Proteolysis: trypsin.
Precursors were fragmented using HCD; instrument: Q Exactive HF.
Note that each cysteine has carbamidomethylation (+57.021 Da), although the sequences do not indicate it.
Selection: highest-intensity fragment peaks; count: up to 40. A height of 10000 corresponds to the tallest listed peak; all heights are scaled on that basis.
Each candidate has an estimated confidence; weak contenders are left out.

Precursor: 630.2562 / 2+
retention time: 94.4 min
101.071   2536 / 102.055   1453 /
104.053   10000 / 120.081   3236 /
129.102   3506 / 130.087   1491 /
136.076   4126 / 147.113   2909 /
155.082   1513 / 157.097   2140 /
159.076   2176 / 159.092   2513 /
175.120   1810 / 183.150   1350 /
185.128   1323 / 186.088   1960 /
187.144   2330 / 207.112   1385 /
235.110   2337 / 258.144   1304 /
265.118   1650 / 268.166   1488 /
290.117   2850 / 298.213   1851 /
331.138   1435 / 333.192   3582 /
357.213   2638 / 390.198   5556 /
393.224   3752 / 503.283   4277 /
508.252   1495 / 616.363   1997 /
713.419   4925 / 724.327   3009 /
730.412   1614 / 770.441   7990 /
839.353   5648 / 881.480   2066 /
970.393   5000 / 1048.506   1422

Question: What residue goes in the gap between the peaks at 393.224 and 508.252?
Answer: Gap: 115.028 | Match: aspartate (D) | Residue mass: 115.027

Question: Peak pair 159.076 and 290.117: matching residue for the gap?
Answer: That is a gap of 131.041, so it matches methionine (M) (residue mass 131.040).

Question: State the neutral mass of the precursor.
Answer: It comes to 1258.498 Da, via (m/z − 1.00728) × 2.

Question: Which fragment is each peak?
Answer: 393.224 -> y3; 508.252 -> y4; 724.327 -> y6; 839.353 -> y7; 970.393 -> y8; 159.076 -> b2; 290.117 -> b3; 104.053 -> imm(M); 120.081 -> imm(F)

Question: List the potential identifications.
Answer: TGMMDTDDFRA (confidence 99%)

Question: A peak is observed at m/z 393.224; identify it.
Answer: The m/z 393.224 peak is y3, meaning the last 3 residues (FRA), charge 1+.